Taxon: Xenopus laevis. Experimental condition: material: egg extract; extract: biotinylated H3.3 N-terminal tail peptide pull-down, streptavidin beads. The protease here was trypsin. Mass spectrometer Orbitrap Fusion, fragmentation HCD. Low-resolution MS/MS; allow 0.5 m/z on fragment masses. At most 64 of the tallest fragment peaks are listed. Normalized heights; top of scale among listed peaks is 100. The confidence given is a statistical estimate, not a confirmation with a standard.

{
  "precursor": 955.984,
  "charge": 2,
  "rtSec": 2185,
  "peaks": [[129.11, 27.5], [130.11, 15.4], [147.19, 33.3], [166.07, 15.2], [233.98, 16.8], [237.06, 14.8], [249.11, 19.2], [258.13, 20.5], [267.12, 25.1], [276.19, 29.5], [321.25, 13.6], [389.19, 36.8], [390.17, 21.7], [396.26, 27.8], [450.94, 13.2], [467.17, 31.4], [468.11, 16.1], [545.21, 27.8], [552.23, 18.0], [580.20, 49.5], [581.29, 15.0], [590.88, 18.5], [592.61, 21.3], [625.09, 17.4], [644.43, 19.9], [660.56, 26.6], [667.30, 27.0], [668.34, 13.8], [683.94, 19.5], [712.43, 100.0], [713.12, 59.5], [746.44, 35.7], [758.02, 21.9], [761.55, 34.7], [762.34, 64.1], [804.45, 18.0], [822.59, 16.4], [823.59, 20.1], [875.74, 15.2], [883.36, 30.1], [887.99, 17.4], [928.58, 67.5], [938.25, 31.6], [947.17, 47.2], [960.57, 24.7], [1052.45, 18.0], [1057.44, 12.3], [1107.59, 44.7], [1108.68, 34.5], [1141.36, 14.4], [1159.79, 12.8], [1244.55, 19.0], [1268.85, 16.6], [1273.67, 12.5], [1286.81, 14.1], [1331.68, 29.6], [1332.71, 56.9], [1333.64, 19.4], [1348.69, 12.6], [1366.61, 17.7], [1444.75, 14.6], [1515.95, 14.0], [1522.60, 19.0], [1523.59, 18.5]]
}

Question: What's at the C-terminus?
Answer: K = lysine.

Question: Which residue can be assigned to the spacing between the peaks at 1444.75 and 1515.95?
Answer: The separation is 71.20, consistent with alanine (A) at residue mass 71.04.

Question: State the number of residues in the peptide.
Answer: Peptide length = 17 residues.

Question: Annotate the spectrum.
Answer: 129.11 (y1-H2O), 147.19 (y1), 249.11 (b2-H2O), 258.13 (y2-H2O), 267.12 (b2), 276.19 (y2), 389.19 (y3), 396.26 (b3), 467.17 (b4), 552.23 (a5), 580.20 (b5), 581.29 (b5 iso1), 590.88 (b10++), 644.43 (y6), 667.30 (b6), 668.34 (b6 iso1), 683.94 (b12++), 712.43 (b13++), 762.34 (b14++), 804.45 (b7), 947.17 (prec-H2O++), 960.57 (y9), 1052.45 (b9), 1107.59 (y10), 1108.68 (y10 iso1), 1244.55 (y11), 1331.68 (y12), 1348.69 (b12-H2O), 1366.61 (b12), 1444.75 (y13), 1515.95 (y14), 1522.60 (b14), 1523.59 (b14 iso1)

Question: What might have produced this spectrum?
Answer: HEEAISHFTQSVGVIEK
Match confidence: very high

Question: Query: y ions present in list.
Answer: y1, y2, y3, y6, y9, y10, y11, y12, y13 and y14.

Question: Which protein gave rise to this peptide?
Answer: Uncharacterized protein LOC734974 isoform X1 (nasp.L, A0A8J0V3J4), residues 422 to 438 (other genes whose proteins hold it: 1).

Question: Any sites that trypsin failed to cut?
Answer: There are none.

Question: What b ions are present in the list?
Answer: b2, b3, b4, b5, b6, b7, b9, b10, b12, b13 and b14.